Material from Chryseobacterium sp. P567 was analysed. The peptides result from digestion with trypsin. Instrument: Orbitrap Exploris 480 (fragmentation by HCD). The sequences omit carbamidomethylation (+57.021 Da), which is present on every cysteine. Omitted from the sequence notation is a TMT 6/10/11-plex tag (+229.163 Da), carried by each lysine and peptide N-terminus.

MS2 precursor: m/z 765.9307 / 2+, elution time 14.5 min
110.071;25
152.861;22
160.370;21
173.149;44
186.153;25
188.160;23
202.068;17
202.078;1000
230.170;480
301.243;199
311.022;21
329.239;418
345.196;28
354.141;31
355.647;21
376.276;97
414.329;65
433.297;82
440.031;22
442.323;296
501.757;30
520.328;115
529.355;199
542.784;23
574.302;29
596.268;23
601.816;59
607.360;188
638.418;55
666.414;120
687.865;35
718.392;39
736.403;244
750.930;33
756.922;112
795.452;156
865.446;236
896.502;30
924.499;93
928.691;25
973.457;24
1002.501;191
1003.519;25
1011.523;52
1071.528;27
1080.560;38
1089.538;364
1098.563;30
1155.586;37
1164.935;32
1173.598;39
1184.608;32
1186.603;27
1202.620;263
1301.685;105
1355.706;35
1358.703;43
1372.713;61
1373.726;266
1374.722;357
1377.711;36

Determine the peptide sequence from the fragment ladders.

The precursor at m/z 765.9307, charge 2+, has a neutral mass of 1529.847 Da.

The y-ion series, read from the C-terminus, with a start of 19.018 (water plus a proton):
y1 376.276: +357.258 = K(+229.16)
y2 433.297: +57.021 = G
y3 520.328: +87.031 = S
y4 607.360: +87.032 = S
y5 736.403: +129.043 = tentatively E
y6 865.446: +129.043 = E
y7 1002.501: +137.055 = H
y8 1089.538: +87.037 = S
y9 1202.620: +113.082 = L/I
End of the y ladder to MH+: 328.23 = V with the terminal +229.16

From a start of one proton (1.007), the b ions read from the N-terminal end:
b1 329.239: +328.232 = V with the terminal +229.16
b2 442.323: +113.084 = L/I
b3 529.355: +87.032 = S
b4 666.414: +137.059 = H
b5 795.452: +129.038 = E
b6 924.499: +129.047 = tentatively E
b7 1011.523: +87.024 = S
b8 1098.563: +87.040 = S
b9 1155.586: +57.023 = G
Remaining mass between the last b ion and MH+ - H2O: 357.26 = K(+229.16)

Reading, N- to C-terminus: VLSHE[129.047]SSGK (unresolved stretches are given as masses). I and L are not distinguished.

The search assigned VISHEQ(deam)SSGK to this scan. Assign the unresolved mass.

Gap 129.047 -> Q(deam) (129.043)
Total: 1529.846 Da calculated, 1529.847 Da from the precursor.

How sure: near certain, 99%
Marked peaks: 376.276: y(1) | 433.297: y(2) | 520.328: y(3) | 607.360: y(4) | 736.403: y(5) | 865.446: y(6) | 1002.501: y(7) | 501.757: y(7)++ | 1089.538: y(8) | 1202.620: y(9) | 601.816: y(9)++ | 329.239: b(1) | 442.323: b(2) | 529.355: b(3) | 666.414: b(4) | 795.452: b(5) | 924.499: b(6) | 1011.523: b(7) | 1098.563: b(8) | 1155.586: b(9) | 718.392: y(5)-H2O | 1071.528: y(8)-H2O | 1184.608: y(9)-H2O | 1080.560: b(8)-H2O | 301.243: a(1) | 414.329: a(2) | 638.418: a(4) | 896.502: a(6) | 756.922: prec-H2O++ | 354.141: int. SHE | 110.071: immonium H | 230.170: cleaved tag